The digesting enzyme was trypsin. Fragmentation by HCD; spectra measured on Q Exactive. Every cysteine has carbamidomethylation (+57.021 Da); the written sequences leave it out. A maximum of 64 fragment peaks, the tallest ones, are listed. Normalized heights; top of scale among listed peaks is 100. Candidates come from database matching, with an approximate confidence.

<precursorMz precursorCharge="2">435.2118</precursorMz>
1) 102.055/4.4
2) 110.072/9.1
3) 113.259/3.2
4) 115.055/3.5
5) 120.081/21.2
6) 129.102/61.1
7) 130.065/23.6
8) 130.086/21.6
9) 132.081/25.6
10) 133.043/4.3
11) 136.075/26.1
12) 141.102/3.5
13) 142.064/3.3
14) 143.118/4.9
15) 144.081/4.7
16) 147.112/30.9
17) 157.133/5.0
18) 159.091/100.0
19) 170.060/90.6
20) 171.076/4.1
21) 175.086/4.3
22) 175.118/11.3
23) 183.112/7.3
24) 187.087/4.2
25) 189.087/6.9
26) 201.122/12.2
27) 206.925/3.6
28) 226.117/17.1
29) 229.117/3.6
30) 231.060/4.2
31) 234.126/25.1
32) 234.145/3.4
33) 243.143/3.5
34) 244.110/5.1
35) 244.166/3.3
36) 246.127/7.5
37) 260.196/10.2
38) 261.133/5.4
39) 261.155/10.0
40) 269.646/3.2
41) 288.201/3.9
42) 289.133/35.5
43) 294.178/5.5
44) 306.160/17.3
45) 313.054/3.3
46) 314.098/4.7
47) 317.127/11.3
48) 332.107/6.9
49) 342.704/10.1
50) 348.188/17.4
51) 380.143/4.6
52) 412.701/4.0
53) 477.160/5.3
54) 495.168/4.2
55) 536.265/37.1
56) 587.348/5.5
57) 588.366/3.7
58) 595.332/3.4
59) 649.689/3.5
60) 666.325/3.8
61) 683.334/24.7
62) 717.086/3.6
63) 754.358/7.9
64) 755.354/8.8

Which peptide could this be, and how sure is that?
WFTSSNK
Confidence in the match: very strong, 98%

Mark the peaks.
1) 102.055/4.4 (?)
2) 110.072/9.1 (?)
3) 113.259/3.2 (?)
4) 115.055/3.5 (?)
5) 120.081/21.2 (imm(F))
6) 129.102/61.1 (y1-H2O)
7) 130.065/23.6 (?)
8) 130.086/21.6 (y1-NH3)
9) 132.081/25.6 (?)
10) 133.043/4.3 (?)
11) 136.075/26.1 (?)
12) 141.102/3.5 (?)
13) 142.064/3.3 (?)
14) 143.118/4.9 (?)
15) 144.081/4.7 (?)
16) 147.112/30.9 (y1)
17) 157.133/5.0 (?)
18) 159.091/100.0 (imm(W))
19) 170.060/90.6 (?)
20) 171.076/4.1 (?)
21) 175.086/4.3 (?)
22) 175.118/11.3 (?)
23) 183.112/7.3 (?)
24) 187.087/4.2 (?)
25) 189.087/6.9 (?)
26) 201.122/12.2 (?)
27) 206.925/3.6 (?)
28) 226.117/17.1 (?)
29) 229.117/3.6 (?)
30) 231.060/4.2 (?)
31) 234.126/25.1 (?)
32) 234.145/3.4 (?)
33) 243.143/3.5 (y2-H2O)
34) 244.110/5.1 (?)
35) 244.166/3.3 (?)
36) 246.127/7.5 (?)
37) 260.196/10.2 (?)
38) 261.133/5.4 (?)
39) 261.155/10.0 (y2)
40) 269.646/3.2 (?)
41) 288.201/3.9 (?)
42) 289.133/35.5 (?)
43) 294.178/5.5 (?)
44) 306.160/17.3 (a2)
45) 313.054/3.3 (?)
46) 314.098/4.7 (?)
47) 317.127/11.3 (?)
48) 332.107/6.9 (?)
49) 342.704/10.1 (?)
50) 348.188/17.4 (y3)
51) 380.143/4.6 (?)
52) 412.701/4.0 (?)
53) 477.160/5.3 (?)
54) 495.168/4.2 (?)
55) 536.265/37.1 (y5)
56) 587.348/5.5 (?)
57) 588.366/3.7 (?)
58) 595.332/3.4 (?)
59) 649.689/3.5 (?)
60) 666.325/3.8 (?)
61) 683.334/24.7 (y6)
62) 717.086/3.6 (?)
63) 754.358/7.9 (?)
64) 755.354/8.8 (?)